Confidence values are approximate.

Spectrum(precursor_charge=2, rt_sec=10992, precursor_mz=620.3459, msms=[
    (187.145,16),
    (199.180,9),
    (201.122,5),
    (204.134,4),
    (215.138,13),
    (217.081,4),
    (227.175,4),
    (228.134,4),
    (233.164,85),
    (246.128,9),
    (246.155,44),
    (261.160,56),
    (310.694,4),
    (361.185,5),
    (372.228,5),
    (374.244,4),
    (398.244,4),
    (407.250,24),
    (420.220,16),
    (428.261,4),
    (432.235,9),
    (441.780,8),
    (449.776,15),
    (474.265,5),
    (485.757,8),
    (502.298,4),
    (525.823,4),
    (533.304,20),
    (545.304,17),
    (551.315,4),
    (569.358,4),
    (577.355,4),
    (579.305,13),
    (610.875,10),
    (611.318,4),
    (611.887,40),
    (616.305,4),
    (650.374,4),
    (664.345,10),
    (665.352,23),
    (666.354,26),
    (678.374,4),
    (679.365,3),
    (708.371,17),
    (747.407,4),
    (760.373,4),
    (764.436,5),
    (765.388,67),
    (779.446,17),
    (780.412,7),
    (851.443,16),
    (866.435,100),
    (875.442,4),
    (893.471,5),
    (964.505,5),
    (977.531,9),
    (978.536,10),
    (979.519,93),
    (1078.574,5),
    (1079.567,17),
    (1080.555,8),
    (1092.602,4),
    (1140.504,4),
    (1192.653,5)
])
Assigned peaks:
246.155,y2 +AR
361.185,y3 +D
474.265,y4 +L
545.304,y5 +A
708.371,y6 +Y
765.388,y7 +G
866.435,y8 +T
979.519,y9 +L
1092.602,y10 +L
261.160,b2 +FL
374.244,b3 +L
233.164,a2
187.145,int LT-CO
199.180,int LL-CO
215.138,int LT
227.175,int LL
Candidates, best first:
1) FLLTGYALDAR (near certain)
Chemical formula: C58H90N14O16 | Precursor error: +9.1 ppm | Explained intensity: 56% | Measured neutral mass: 1238.677 Da | Order taken from the database: A10-R11

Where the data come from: Organism: Homo sapiens. Recorded for this sample: material: cell lysate tryptic digest; method: 1D RP UHPLC-MS/MS, 360 min gradient. These are HCD spectra.